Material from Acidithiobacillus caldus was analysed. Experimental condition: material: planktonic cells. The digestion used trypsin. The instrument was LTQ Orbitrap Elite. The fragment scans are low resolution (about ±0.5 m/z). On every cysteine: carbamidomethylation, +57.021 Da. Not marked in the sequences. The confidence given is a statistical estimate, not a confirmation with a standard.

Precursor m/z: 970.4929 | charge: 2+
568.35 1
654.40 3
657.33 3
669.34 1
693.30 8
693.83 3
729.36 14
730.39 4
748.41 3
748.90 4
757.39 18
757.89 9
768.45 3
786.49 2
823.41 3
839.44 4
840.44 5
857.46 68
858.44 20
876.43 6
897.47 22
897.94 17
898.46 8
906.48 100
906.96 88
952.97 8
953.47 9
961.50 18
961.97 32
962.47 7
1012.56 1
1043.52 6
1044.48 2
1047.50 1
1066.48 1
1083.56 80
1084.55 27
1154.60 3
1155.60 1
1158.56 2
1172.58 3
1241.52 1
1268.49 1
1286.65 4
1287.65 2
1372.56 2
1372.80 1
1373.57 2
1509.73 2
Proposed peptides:
1) ALIEARNEADASMHGARK [very high, 99%]
Precursor error: +1.0 ppm; Matched intensity: 51%; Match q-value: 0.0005; Species: Acidithiobacillus caldus; Measured neutral mass: 1938.971 Da; Order not fixed by the main ion series: A1-E4, A5-R6, A9-D10, S12-M13, G15-R17
Identified fragments: y5 at 568.35 | y7 at 786.49 | y8 at 857.46 | y10 at 1043.52 | y11 at 1172.58 | y12 at 1286.65 | y14²⁺ at 757.39 | b6 at 654.40 | b8 at 897.47 | b10 at 1083.56 | b14 at 1509.73 | b17²⁺ at 897.94 | y8-H2O at 839.44 | y8-NH3 at 840.44 | y14-H2O²⁺ at 748.41 | b10-NH3 at 1066.48 | precursor-H2O²⁺ at 961.97 | y8 iso1 at 858.44 | y10 iso1 at 1044.48 | b10 iso1 at 1084.55 | y12 iso1 at 1287.65